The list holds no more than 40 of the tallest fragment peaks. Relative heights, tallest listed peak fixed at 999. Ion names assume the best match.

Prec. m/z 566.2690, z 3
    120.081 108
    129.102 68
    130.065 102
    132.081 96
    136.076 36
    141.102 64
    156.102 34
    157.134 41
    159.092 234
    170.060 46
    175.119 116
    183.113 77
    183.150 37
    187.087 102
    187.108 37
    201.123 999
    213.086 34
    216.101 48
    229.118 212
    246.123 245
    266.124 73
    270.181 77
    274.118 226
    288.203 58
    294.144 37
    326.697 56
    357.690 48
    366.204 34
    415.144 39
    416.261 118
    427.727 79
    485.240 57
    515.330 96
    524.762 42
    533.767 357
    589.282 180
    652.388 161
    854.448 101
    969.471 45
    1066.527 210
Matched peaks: y1 (175.119); y2 (288.203); y3 (416.261); y4 (515.330); y5 (652.388); y5^2+ (326.697); y7 (854.448); y7^2+ (427.727); y8 (969.471); y8^2+ (485.240); y9 (1066.527); y9^2+ (533.767); b2 (229.118); y9-18^2+ (524.762); y10-18^2+ (589.282); a2 (201.123); int(PD) (213.086); int(SW-28) (246.123); int(SW) (274.118); int(PDSD) (415.144); immonium W (159.092)
Plausible peptides:
1. DLSWEPDSDHVQLR	confident
Elemental formula: C73H109N21O26; Error: -0.1 ppm; Intensity explained: 76%; Cleavages seen: 9 of 13; Taxon: Mus musculus; Neutral mass: 1695.785 Da; Termini: one end was not made by the enzyme

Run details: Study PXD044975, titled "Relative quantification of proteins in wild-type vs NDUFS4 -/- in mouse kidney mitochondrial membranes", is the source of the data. The biological source of the sample is Mus musculus. Proteins were digested with trypsin. Instrument = Q Exactive HF; fragmentation = HCD.